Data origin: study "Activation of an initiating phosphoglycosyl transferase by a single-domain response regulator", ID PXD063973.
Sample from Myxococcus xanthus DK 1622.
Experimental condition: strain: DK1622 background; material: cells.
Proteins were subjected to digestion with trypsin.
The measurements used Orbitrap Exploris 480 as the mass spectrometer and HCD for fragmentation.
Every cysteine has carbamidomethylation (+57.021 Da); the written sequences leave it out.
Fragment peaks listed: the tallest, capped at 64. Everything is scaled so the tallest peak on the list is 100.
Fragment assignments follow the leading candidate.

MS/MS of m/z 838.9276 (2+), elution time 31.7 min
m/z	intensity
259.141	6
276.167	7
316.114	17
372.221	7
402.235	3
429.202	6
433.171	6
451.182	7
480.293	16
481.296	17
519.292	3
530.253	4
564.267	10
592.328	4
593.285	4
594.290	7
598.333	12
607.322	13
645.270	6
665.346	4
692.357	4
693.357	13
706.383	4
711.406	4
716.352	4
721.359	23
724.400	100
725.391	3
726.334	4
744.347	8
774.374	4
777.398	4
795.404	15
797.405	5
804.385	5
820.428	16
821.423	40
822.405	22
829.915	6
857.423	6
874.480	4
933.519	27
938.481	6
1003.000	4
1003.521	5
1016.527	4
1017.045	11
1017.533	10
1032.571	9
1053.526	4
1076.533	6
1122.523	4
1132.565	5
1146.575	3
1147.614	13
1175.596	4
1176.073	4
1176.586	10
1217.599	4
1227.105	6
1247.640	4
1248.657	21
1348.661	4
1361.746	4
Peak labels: 259.141 (y2-17); 276.167 (y2); 316.114 (b3); 429.202 (b4); 530.253 (b5); 607.322 (y5); 645.270 (b6); 716.352 (a7); 721.359 (y6); 726.334 (b7-18); 744.347 (b7); 820.428 (y7); 829.915 (p-18^2); 857.423 (b8); 933.519 (y8); 938.481 (b9-18); 1032.571 (y9); 1053.526 (b10-17); 1147.614 (y10); 1248.657 (y11); 1361.746 (y12)
Best hit: N[+0.9840]AELTDVLVNPAYTR (confidence 0.98)
Modifications: deamidation on N1 | Chemical formula: C73H117N19O26 | Theoretical neutral mass: 1675.8417 Da | Precursor error: -0.6 ppm | Matched intensity: 33% | Backbone bonds with an ion: 9 of 14 | Precursor neutral mass: 1675.841 Da | Residues the ladder does not order: N1-E3, P11-Y13, T14-R15